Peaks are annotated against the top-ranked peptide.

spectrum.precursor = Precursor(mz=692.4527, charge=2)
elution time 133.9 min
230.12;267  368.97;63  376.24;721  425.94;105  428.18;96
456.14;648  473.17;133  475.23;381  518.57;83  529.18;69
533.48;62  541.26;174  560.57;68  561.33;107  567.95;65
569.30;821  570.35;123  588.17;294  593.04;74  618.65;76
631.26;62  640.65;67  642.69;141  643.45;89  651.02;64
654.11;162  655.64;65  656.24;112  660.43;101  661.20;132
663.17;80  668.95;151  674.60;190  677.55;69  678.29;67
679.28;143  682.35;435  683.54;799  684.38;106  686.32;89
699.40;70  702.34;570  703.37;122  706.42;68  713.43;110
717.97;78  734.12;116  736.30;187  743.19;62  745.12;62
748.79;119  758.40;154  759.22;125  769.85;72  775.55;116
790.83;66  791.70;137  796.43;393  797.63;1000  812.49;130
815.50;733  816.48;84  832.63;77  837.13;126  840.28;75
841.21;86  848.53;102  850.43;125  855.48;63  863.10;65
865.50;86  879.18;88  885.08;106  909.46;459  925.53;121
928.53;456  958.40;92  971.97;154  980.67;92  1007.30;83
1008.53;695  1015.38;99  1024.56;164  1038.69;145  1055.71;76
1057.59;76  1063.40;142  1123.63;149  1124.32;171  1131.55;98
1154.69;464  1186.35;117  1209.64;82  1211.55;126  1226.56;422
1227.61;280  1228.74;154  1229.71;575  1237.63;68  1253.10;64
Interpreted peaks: y1 +K[TMT6plex] = 376.24 | y2 +V = 475.23 | y4 +NL = 702.34 | y5 +L = 815.50 | y6 +I = 928.53 | y7 +E = 1057.59 | y7++ = 529.18 | b2 +[TMT6plex]-PE = 456.14 | b3 +I = 569.30 | b4 +L = 682.35 | b5 +N = 796.43 | b6 +L = 909.46 | b7 +V = 1008.53 | a2 = 428.18 | a3 = 541.26 | precursor-H2O++ = 683.54 | y4 M+1 = 703.37 | y5 M+1 = 816.48
Proposed sequence: [TMT6plex]-PEILNLVK[TMT6plex]
P(correct): 0.99
Mods: a TMT 6/10/11-plex tag on the N-terminus and a TMT 6/10/11-plex tag on K8
Monoisotopic mass: 1382.8903 Da
Mass error: +0.4 ppm
Matched intensity: 41%
Bond coverage: 7 of 7
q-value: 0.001
Source protein: Collagen alpha-3(VI) chain (COL6A3, P12111)
Location: 897-904
Precursor neutral mass: 1382.891 Da
Order not fixed by the main ion series: none

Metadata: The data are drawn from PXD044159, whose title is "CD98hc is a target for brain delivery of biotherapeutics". Material from Homo sapiens was analysed. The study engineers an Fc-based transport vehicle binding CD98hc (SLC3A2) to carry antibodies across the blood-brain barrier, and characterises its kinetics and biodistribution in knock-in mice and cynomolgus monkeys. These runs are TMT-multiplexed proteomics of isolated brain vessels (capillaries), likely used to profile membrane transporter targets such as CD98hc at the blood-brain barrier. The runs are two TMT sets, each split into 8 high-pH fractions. Peptides were produced with trypsin as the protease. Fragmentation: CID; instrument: Orbitrap Fusion. The fragment scans are low resolution (about ±0.5 m/z).